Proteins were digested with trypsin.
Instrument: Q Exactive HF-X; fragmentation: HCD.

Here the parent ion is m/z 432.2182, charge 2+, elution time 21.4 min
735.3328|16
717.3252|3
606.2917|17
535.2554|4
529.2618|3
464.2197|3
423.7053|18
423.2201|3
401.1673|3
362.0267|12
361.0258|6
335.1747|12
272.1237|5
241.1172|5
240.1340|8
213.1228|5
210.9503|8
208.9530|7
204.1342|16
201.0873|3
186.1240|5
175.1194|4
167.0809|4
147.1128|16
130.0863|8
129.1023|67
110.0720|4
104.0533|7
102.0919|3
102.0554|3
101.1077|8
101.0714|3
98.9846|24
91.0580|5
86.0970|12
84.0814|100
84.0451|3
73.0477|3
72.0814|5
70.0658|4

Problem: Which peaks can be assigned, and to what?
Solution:
* 84.0814 = Imm-K-NH3
* 129.1023 = y1-H2O
* 423.7053 = p-NH3 2+
* 606.2917 = y6
* 147.1128 = y1
* 735.3328 = y7
* 204.1342 = y2
* 335.1747 = y3
* 130.0863 = y1-NH3
* 101.1077 = a1
* 240.1340 = b2-H2O
* 104.0533 = Imm-M
* 186.1240 = y2-H2O
* 272.1237 = int(EAA)
* 241.1172 = b2-NH3
* 535.2554 = y5
* 717.3252 = b7
* 84.0451 = Imm-E-H2O
* 401.1673 = int(EAAE)
* 102.0554 = Imm-E
* 464.2197 = y4
* 529.2618 = b5

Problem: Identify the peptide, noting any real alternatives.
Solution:
#1 KEAAEMGK - 0.99